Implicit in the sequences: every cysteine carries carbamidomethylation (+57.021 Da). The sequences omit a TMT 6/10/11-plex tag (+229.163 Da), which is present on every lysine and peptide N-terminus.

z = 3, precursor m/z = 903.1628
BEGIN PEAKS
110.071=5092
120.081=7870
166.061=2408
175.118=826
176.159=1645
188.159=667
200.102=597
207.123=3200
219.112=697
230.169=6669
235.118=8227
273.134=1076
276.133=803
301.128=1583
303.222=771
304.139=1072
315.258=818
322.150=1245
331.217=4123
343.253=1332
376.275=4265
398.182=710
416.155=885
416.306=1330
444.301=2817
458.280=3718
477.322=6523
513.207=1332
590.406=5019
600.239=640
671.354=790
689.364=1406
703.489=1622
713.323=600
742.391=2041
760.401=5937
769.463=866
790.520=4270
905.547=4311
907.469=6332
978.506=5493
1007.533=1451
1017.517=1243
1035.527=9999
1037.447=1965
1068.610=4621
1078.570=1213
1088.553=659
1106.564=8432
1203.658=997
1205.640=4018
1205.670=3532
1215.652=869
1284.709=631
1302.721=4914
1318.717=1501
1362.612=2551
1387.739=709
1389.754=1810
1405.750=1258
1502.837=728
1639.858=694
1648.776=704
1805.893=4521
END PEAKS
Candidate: LDGSSAFAGAVISPHYDSLLTK [very high]
Formula: C117[13C]8H197N27[15N]2O37
Calculated monoisotopic mass: 2706.4634 Da
Error: +1.2 ppm
Explained intensity: 84%
Cleavages seen: 19 of 21
Precursor neutral mass: 2706.467 Da
Residues whose order the peaks leave open: G3-S5
Identified fragments:
BEGIN PEAKS
110.071=5092 imm. H
120.081=7870 imm. F
166.061=2408 n/a
175.118=826 n/a
176.159=1645 n/a
188.159=667 n/a
200.102=597 AGA internal
207.123=3200 PH-CO internal
219.112=697 AF internal
230.169=6669 tag ion
235.118=8227 PH internal
273.134=1076 HY-CO internal
276.133=803 FAG internal
301.128=1583 HY internal
303.222=771 n/a
304.139=1072 SPH-H2O internal
315.258=818 a1
322.150=1245 SPH internal
331.217=4123 n/a
343.253=1332 b1
376.275=4265 y1
398.182=710 PHY internal
416.155=885 HYD internal
416.306=1330 n/a
444.301=2817 n/a
458.280=3718 b2
477.322=6523 y2
513.207=1332 PHYD internal
590.406=5019 y3
600.239=640 PHYDS internal
671.354=790 b5-H2O
689.364=1406 b5
703.489=1622 y4
713.323=600 PHYDSL internal
742.391=2041 b6-H2O
760.401=5937 b6
769.463=866 n/a
790.520=4270 y5
905.547=4311 y6
907.469=6332 b7
978.506=5493 b8
1007.533=1451 a9
1017.517=1243 b9-H2O
1035.527=9999 b9
1037.447=1965 n/a
1068.610=4621 y7
1078.570=1213 a10
1088.553=659 b10-H2O
1106.564=8432 b10
1203.658=997 n/a
1205.640=4018 b11
1205.670=3532 y8
1215.652=869 n/a
1284.709=631 y9-H2O
1302.721=4914 y9
1318.717=1501 b12
1362.612=2551 n/a
1387.739=709 b13-H2O
1389.754=1810 y10
1405.750=1258 b13
1502.837=728 y11
1639.858=694 b15
1648.776=704 n/a
1805.893=4521 n/a
END PEAKS

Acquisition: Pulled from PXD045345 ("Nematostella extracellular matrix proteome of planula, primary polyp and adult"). Taxon: Nematostella vectensis. Conditions of this sample: material: decellularized mesoglea (extracellular matrix). The proteins underwent trypsin digestion. Analysis was carried out on Q Exactive.